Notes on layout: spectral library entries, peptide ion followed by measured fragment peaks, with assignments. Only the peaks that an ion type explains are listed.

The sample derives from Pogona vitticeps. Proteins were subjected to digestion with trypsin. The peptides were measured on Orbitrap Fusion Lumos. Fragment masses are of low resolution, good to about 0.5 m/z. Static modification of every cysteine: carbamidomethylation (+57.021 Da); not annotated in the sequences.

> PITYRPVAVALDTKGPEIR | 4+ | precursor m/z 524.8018
-----
* 350.45[68] = y6²⁺
* 401.16[355] = y7²⁺
* 458.50[80] = y8²⁺
* 496.45[70] = y4-H2O
* 499.41[113] = b9²⁺
* 514.49[186] = y4
* 520.53[93] = precursor-H2O⁴⁺
* 534.86[129] = b10²⁺
* 571.44[646] = y5
* 596.11[105] = y16³⁺
* 629.81[999] = y17³⁺
* 635.51[85] = y12²⁺
* 649.13[137] = b12²⁺
* 667.27[436] = y18³⁺
* 699.52[132] = y6
* 800.53[104] = y7
* 898.54[124] = b8 or y8-NH3
* 915.55[125] = y8
* 997.58[88] = b9
* 1068.62[103] = b10
-----
Probability: 99%